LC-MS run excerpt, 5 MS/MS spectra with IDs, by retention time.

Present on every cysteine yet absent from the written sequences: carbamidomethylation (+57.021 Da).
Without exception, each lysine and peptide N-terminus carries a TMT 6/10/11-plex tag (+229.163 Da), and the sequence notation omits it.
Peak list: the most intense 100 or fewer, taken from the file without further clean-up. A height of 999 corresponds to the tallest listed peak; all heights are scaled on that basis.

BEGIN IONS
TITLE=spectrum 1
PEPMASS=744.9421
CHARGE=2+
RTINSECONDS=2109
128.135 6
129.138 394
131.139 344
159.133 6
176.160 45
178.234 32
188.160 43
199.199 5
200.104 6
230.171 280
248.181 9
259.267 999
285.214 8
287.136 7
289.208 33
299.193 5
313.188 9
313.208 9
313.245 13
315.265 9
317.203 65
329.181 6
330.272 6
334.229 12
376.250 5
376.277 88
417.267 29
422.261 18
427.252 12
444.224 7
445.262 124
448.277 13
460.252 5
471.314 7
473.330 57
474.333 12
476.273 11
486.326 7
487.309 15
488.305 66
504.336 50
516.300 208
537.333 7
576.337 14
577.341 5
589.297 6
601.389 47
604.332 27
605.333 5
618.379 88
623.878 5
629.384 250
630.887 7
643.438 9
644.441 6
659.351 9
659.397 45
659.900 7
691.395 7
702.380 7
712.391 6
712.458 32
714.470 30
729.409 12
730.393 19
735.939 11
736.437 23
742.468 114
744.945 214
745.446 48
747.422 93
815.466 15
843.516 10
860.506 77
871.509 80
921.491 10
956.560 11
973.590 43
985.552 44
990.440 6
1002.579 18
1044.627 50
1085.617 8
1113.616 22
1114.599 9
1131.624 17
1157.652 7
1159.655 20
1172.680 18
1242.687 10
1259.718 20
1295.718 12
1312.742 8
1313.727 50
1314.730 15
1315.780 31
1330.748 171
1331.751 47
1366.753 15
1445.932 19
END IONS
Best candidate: SQALIENQK (0.99)
Modified residues: only the fixed ones; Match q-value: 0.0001; Order not fixed by the main ion series: none
Explained peaks:
reporter ion 128.135
reporter ion 129.138
reporter ion 131.139
QA internal 200.104
whole tag 230.171
a1 289.208
QAL internal 313.188
b1 317.203
y1 376.277
a2 417.267
b2-H2O 427.252
b2 445.262
y2-H2O 486.326
y2-NH3 487.309
a3 488.305
y2 504.336
b3 516.300
a4 601.389
y3 618.379
b4 629.384
a5 714.470
y4-H2O 729.409
y4-NH3 730.393
p-H2O++ 735.939
p-NH3++ 736.437
b5 742.468
p++ 744.945
p++ 13C 745.446
y4 747.422
a6 843.516
y5 860.506
b6 871.509
y6-NH3 956.560
y6 973.590
b7 985.552
y7 1044.627
a8 1085.617
b8 1113.616
y8 1172.680

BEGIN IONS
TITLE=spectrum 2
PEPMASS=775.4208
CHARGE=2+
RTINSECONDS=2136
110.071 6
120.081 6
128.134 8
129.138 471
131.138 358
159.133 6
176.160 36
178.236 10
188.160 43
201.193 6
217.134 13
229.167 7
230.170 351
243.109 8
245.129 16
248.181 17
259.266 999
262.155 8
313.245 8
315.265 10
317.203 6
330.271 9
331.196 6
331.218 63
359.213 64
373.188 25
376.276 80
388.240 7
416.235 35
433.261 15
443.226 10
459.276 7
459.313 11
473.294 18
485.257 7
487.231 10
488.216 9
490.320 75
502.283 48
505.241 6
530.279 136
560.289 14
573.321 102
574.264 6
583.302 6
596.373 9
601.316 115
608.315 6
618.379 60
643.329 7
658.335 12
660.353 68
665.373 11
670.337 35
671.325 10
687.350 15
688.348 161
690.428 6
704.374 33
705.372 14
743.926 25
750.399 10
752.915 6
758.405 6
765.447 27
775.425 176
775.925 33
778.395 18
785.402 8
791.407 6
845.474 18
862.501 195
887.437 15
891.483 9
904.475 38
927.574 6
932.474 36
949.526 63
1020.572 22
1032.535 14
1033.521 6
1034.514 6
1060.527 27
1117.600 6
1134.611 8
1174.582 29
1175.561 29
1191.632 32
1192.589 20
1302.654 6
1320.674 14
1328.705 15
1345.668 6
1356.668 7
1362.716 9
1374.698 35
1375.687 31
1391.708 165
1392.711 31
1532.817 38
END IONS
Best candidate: EGNASPFQNK (0.99)
Modified residues: only the fixed ones; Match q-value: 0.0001; Order not fixed by the main ion series: none
Explained peaks:
imm. F 120.081
reporter ion 128.134
reporter ion 129.138
reporter ion 131.138
whole tag 230.170
GNA internal 243.109
a1 331.218
b1 359.213
PFQ internal 373.188
y1 376.276
a2 388.240
b2 416.235
y2-NH3 473.294
PFQN internal 487.231
y2 490.320
a3 502.283
b3 530.279
a4 573.321
b4-H2O 583.302
b4 601.316
y3 618.379
a5 660.353
b5-H2O 670.337
b5-NH3 671.325
b5 688.348
y4 765.447
p++ 775.425
p++ 13C 775.925
b6 785.402
y5-NH3 845.474
y5 862.501
a7 904.475
b7 932.474
y6 949.526
y7 1020.572
a8 1032.535
b8 1060.527
y8 1134.611
b9 1174.582
y9 1191.632

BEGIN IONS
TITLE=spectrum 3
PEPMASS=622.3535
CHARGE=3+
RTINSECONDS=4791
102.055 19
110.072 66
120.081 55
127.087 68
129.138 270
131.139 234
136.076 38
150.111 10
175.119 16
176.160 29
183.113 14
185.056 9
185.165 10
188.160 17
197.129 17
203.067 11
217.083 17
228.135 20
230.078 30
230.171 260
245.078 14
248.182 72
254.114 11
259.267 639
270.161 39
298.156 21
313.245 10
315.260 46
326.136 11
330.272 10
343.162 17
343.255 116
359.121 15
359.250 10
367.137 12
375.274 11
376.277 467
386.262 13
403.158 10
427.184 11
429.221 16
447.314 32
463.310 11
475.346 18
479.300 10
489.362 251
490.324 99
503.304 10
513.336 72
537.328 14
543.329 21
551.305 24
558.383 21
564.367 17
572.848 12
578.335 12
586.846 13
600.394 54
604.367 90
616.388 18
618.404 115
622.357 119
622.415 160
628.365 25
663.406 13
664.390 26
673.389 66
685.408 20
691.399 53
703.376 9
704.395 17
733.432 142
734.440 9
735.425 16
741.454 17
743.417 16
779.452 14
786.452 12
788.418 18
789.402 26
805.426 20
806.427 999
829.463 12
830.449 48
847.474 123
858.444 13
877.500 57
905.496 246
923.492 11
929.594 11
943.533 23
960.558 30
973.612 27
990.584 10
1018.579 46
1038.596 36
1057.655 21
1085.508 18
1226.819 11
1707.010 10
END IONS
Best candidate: IFNSDVLNDELK (0.99)
Modified residues: only the fixed ones; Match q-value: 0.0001; Order not fixed by the main ion series: none
Explained peaks:
imm. E 102.055
imm. F 120.081
reporter ion 129.138
reporter ion 131.139
SD-H2O internal 185.056
SD internal 203.067
DE-CO internal 217.083
LN internal 228.135
ND internal 230.078
whole tag 230.171
DE internal 245.078
a1 315.260
LND internal 343.162
b1 343.255
NDE internal 359.121
y1-NH3 359.250
y1 376.277
y2 489.362
b2 490.324
y3-H2O 600.394
b3 604.367
y3 618.404
p+++ 622.357
a4 663.406
b4-H2O 673.389
b4 691.399
y4 733.432
y4 13C 734.440
b5-H2O 788.418
b5-NH3 789.402
b5 806.427
y5-H2O 829.463
y5-NH3 830.449
y5 847.474
a6 877.500
b6 905.496
y6-NH3 943.533
y6 960.558
a7 990.584
b7 1018.579

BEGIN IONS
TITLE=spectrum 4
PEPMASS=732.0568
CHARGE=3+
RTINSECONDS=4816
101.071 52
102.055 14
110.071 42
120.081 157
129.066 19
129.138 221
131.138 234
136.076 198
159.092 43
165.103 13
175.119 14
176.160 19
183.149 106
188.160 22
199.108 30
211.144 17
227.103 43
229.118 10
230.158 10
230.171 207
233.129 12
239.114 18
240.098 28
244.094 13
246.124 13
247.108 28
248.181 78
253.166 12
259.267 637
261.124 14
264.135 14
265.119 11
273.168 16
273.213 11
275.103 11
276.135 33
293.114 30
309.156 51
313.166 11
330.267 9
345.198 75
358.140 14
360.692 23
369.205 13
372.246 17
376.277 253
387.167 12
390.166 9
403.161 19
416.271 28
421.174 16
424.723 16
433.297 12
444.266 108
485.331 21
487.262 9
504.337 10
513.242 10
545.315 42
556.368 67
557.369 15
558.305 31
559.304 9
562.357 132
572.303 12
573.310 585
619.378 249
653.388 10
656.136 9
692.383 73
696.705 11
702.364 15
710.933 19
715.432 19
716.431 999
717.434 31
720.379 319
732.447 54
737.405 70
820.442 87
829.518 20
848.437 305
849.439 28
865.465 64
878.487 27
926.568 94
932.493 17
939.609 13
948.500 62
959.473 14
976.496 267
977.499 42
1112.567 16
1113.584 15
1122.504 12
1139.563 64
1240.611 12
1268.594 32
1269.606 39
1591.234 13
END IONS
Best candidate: DVEFQQYEPIPGWK (0.99)
Modified residues: only the fixed ones; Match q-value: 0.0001; Order not fixed by the main ion series: none
Explained peaks:
imm. Q 101.071
imm. E 102.055
imm. F 120.081
reporter ion 129.138
reporter ion 131.138
imm. Y 136.076
imm. W 159.092
PI-CO internal 183.149
EP-CO internal 199.108
PI internal 211.144
EP internal 227.103
VE internal 229.118
whole tag 230.171
YE-CO internal 265.119
y2-NH3++ 273.168
YE-H2O internal 275.103
FQ internal 276.135
YE internal 293.114
b1 345.198
y1 376.277
YEP internal 390.166
QYE-H2O internal 403.161
a2 416.271
QYE internal 421.174
b2 444.266
a3 545.315
y2 562.357
b3 573.310
y3 619.378
a4 692.383
b4-H2O 702.364
y4 716.431
y4 13C 717.434
b4 720.379
a5 820.442
y5 829.518
b5 848.437
b5 13C 849.439
y6 926.568
a6 948.500
b6-NH3 959.473
b6 976.496
b6 13C 977.499
b7 1139.563
a8 1240.611
b8 1268.594
b8 13C 1269.606

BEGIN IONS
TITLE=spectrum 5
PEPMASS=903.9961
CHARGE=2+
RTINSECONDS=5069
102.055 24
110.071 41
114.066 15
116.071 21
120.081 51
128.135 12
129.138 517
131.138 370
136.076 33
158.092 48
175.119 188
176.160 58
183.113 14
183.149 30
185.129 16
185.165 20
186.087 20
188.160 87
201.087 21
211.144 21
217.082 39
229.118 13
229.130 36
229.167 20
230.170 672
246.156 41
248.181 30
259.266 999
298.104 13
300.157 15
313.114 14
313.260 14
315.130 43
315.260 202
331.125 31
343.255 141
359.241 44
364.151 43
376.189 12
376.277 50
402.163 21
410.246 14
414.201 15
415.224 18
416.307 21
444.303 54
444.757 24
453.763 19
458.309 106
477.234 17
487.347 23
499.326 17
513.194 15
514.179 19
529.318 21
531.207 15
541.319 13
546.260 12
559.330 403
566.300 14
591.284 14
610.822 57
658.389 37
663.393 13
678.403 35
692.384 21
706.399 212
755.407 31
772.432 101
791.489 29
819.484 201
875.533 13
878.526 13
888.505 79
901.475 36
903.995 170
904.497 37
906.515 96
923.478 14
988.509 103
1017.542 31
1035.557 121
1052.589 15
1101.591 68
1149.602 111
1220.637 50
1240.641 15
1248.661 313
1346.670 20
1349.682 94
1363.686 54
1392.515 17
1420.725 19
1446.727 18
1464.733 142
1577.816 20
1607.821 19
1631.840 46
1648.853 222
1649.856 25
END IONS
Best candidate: ITDFLSENAEVIAR (0.99)
Modified residues: only the fixed ones; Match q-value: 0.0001; Order not fixed by the main ion series: none
Explained peaks:
imm. E 102.055
imm. F 120.081
reporter ion 128.135
reporter ion 129.138
reporter ion 131.138
y1-NH3 158.092
y1 175.119
IA internal 185.129
NA internal 186.087
AE internal 201.087
TD internal 217.082
EV internal 229.118
y2-NH3 229.130
whole tag 230.170
y2 246.156
AEV internal 300.157
SEN-H2O internal 313.114
ENA internal 315.130
a1 315.260
SEN internal 331.125
b1 343.255
y3 359.241
TDF internal 364.151
DFL internal 376.189
SENA internal 402.163
NAEV internal 414.201
a2 416.307
b2 444.303
y4 458.309
TDFL internal 477.234
b3-H2O 541.319
b3 559.330
y6 658.389
a4 678.403
b4 706.399
y7-NH3 755.407
y7 772.432
a5 791.489
b5 819.484
b6-H2O 888.505
y8 901.475
p++ 903.995
p++ 13C 904.497
b6 906.515
y9 988.509
b7-H2O 1017.542
b7 1035.557
y10 1101.591
b8 1149.602
b9 1220.637
y11 1248.661
y12-NH3 1346.670
b10 1349.682
y12 1363.686
y13-H2O 1446.727
y13 1464.733

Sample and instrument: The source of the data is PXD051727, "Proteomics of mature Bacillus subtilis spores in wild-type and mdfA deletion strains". The biological source of the sample is Bacillus subtilis PY79. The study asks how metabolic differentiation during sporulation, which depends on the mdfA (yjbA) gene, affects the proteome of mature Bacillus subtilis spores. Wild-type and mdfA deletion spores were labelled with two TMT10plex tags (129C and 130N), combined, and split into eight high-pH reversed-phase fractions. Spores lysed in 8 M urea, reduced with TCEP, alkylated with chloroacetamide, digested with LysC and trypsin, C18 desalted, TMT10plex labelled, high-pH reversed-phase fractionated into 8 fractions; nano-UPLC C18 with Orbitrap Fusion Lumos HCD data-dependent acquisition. Recorded for this sample: strain: PY79; material: mature spores; extract: high pH reversed-phase peptide fraction; fraction: 4. The peptides come from proteins digested with trypsin.